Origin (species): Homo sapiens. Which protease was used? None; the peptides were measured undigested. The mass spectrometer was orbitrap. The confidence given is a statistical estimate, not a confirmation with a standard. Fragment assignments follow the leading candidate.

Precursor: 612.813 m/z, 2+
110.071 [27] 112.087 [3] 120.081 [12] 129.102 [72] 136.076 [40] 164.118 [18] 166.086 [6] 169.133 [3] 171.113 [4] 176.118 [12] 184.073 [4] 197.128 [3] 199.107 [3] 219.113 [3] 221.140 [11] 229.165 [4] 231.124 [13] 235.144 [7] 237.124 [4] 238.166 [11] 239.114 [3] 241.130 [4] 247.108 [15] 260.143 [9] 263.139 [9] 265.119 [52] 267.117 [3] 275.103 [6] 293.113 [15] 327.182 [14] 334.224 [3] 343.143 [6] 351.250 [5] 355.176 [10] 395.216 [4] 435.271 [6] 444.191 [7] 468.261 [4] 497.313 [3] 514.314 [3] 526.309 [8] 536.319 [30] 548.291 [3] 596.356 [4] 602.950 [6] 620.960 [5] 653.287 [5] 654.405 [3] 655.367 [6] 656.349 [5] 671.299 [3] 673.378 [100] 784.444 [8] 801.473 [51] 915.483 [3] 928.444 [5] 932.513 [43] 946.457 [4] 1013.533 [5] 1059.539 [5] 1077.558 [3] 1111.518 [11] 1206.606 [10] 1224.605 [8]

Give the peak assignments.
y1 = 166.086; y3 = 435.271; y4 = 536.319; y5 = 673.378; y6 = 801.473; y7 = 932.513; y8++ = 548.291; b2 = 293.113; b7 = 946.457; b8 = 1059.539; y5-H2O = 655.367; y5-NH3 = 656.349; y6-NH3 = 784.444; y7-NH3 = 915.483; y8-H2O = 1077.558; b2-H2O = 275.103; b5-H2O = 671.299; b7-H2O = 928.444; a2 = 265.119; int. HT = 239.114; int. MK = 260.143; int. HTR = 395.216; immonium H = 110.071; immonium R-NH3 = 112.087; immonium F = 120.081; immonium Y = 136.076

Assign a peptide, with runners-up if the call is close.
EYMKHTRLF, probability 0.99

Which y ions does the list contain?
y1, y3, y4, y5, y6, y7 and y8.

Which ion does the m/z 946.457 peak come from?
m/z 946.457 is assigned as b7, that is, the first 7 residues (EYMKHTR), charge 1+.

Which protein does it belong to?
Protein flightless-1 homolog (FLII, Q13045), residues 1159 to 1167.

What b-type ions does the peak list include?
b2, b7 and b8.